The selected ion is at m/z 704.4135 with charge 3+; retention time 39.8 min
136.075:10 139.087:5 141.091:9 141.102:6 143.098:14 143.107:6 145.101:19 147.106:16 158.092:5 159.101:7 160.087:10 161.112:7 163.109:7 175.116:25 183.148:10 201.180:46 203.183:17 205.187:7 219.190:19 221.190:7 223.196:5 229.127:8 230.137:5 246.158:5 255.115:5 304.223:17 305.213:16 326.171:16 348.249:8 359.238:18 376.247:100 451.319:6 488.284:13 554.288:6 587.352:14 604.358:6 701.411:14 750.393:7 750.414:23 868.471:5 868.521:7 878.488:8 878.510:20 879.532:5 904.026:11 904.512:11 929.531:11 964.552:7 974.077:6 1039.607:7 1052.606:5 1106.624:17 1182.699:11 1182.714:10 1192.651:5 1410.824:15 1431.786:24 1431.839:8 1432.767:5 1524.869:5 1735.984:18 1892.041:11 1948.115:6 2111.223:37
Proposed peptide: (+304.21)-APLDLDK(+304.21)YVEIAR
Chance of being right: 0.99
Modified residues: an iTRAQ 8-plex tag on the N-terminus and an iTRAQ 8-plex tag on K7 | Mass error: -2.9 ppm | Bond coverage: 9 of 12 | Observed mass: 2110.219 Da
Labelled peaks:
136.08: immonium Y
158.09: y1-NH3
175.12: y1
229.13: y2-NH3
246.16: y2
305.21: whole tag
326.17: internal-PLD
348.25: a1
359.24: y3
376.25: b1
488.28: y4
587.35: y5
701.41: b4
750.41: y6
929.53: b6
1182.71: y7
1410.82: y9
1524.87: b8
1735.98: y12
2111.22: precursor

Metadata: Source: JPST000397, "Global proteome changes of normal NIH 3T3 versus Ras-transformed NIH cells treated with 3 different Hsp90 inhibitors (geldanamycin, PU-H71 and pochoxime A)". Taxonomy: Mus musculus. Sample details: material: cultured fibroblast cells; time: 24 h treatment; medium: DMEM with 10% fetal bovine serum; mixed in run: normal NIH-3T3 and Ras-transformed NIH-3T3 cells treated with vehicle (DMSO), geldanamycin, PU-H71 or pochoxime A. The enzyme used for digestion was trypsin. Instrument used: TripleTOF 5600.